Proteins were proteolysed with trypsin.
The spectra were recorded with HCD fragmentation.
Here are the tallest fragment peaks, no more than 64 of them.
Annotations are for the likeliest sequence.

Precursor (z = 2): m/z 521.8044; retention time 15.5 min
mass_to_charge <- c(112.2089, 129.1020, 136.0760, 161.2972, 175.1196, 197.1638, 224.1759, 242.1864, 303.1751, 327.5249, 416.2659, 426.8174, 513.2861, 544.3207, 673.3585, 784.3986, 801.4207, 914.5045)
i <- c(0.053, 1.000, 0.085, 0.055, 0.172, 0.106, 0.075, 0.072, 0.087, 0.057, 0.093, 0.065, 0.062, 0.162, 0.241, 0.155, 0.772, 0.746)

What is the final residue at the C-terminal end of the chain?
Arginine, i.e. R.

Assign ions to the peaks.
m/z 175.1196: y1
m/z 303.1751: y2
m/z 416.2659: y3
m/z 544.3207: y4
m/z 673.3585: y5
m/z 801.4207: y6
m/z 914.5045: y7
m/z 242.1864: b2
m/z 784.3986: y6-NH3
m/z 224.1759: b2-H2O
m/z 513.2861: precursor-NH3 2+

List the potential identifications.
KLQEQLQR
Est. probability: 99%
Not ruled out: none found

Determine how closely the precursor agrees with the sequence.
m/z (calc) = 521.8038; error = +1.1 ppm.

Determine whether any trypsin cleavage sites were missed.
1, C-terminal to K1.

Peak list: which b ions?
b2.

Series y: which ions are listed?
y1, y2, y3, y4, y5, y6 and y7.